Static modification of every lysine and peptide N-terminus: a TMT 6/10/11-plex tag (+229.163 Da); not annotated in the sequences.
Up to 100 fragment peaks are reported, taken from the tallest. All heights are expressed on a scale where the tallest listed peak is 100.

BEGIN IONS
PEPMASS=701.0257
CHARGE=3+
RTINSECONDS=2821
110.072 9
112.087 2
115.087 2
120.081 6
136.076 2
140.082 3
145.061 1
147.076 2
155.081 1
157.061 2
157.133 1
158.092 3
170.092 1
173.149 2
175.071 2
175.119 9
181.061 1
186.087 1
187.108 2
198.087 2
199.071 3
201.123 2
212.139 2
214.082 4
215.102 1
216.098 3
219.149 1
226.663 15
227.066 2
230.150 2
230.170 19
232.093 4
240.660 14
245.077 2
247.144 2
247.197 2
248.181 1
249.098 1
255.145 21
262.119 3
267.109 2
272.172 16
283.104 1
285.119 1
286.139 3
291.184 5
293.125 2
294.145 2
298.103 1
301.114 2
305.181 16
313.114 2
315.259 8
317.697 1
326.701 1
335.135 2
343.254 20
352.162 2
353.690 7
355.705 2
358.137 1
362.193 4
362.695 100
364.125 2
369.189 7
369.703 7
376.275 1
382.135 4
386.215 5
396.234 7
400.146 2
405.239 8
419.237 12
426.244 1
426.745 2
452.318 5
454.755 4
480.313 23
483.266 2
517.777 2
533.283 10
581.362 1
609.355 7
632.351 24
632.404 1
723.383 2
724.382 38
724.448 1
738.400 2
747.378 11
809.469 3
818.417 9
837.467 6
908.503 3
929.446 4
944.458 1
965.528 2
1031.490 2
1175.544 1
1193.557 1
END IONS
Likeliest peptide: no reliable match
Neutral mass: 2100.055 Da

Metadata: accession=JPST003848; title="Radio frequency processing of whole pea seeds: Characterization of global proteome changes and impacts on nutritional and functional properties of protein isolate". The sample was sourced from Lathyrus oleraceus subsp. oleraceus. Recorded for this sample: material: seed protein isolate. Digestion was done with trypsin. Acquisition details: instrument Q Exactive, fragmentation HCD.